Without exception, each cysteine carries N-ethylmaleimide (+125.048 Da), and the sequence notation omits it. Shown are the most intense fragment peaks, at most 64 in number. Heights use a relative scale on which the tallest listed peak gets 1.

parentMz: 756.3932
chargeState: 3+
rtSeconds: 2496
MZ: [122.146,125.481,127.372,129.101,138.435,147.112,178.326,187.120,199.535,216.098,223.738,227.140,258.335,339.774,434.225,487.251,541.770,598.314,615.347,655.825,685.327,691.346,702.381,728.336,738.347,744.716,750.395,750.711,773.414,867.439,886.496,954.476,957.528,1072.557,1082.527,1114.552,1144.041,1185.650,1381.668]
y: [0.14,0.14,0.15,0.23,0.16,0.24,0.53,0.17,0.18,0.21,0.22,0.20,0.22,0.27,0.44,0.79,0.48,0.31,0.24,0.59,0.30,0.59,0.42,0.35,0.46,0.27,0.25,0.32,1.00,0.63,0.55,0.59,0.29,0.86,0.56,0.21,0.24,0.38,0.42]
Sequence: AGVRNPSNASQLDALASKPENK
Conf.: 99%
Modified residues: none
Elemental formula: C94H159N31O34
Monoisotopic mass: 2266.1666 Da
Precursor mass error: -3.9 ppm
Intensity explained: 71%
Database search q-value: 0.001
Measured neutral mass: 2266.158 Da
Peptide ends: one end was not made by the enzyme
Order not fixed by the main ion series: A1-A9, P19-N21
Fragment ions: 129.101 is y1-H2O, 147.112 is y1, 216.098 is SQ internal, 434.225 is b9²⁺, 487.251 is y4, 541.770 is b11²⁺, 598.314 is b12²⁺, 615.347 is y5, 655.825 is b13²⁺, 691.346 is b14²⁺, 702.381 is y6, 750.395 is prec-H2O³⁺, 750.711 is prec-NH3³⁺, 773.414 is y7, 867.439 is b9, 886.496 is y8, 954.476 is b10, 957.528 is y9, 1072.557 is y10, 1082.527 is b11, 1185.650 is y11, 1381.668 is b14

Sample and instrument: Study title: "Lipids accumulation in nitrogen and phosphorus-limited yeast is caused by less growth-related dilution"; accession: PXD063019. The study covers Yarrowia lipolytica and Rhodotorula toruloides. The sample: strain: IFO0880; material: cells; method: label-free data-dependent acquisition, Orbitrap Fusion Lumos. Proteins were digested with trypsin. How were the ions fragmented? By HCD.